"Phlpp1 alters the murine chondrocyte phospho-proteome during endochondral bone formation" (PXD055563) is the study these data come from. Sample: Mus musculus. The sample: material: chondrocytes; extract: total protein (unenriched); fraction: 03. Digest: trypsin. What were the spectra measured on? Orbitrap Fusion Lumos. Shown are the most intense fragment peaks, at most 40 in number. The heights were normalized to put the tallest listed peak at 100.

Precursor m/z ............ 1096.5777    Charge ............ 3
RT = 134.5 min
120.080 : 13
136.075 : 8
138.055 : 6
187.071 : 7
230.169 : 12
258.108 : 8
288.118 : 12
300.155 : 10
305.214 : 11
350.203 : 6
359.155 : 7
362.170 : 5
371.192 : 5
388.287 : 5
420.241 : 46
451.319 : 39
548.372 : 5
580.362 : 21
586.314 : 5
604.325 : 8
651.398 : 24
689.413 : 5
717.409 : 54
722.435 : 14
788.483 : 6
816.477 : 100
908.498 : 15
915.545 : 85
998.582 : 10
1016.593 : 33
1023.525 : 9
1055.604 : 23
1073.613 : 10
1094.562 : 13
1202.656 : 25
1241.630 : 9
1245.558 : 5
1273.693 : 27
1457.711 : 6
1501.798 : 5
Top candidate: (tmtpro)-DPSLVVTGEALDALFDVFADGEAAEK(tmtpro)
Posterior probability: 0.99
Mods: a TMTpro tag on the N-terminus and a TMTpro tag on K26; Elemental formula: C135[13C]14H233N29[15N]4O49; Intensity explained: 93%; Bond coverage: 18 of 25; Source protein: HEAT repeat-containing protein 3 (Heatr3, Q8BQM4); Protein positions: 593-618; Species: Mus musculus; Residues whose order the peaks leave open: P2-S3, L11-D12, A13-V17, G21-E22
Marked peaks: y1 at 451.32, y2 at 580.36, y3 at 651.40, y4 at 722.44, y6 at 908.50, y7 at 1023.53, y8 at 1094.56, y9 at 1241.63, b1 at 420.24, b3 at 604.33, b4 at 717.41, b5 at 816.48, b6 at 915.55, b7 at 1016.59, b8 at 1073.61, b9 at 1202.66, b10 at 1273.69, b12 at 1501.80, b3-H2O at 586.31, b7-H2O at 998.58, b8-H2O at 1055.60, a4 at 689.41, a5 at 788.48, int. GE at 187.07, int. GEA at 258.11, int. TGE at 288.12, int. ALD at 300.16, int. TGEA at 359.16, int. FDV at 362.17, int. GEAL at 371.19, imm(F) at 120.08, whole tag at 305.21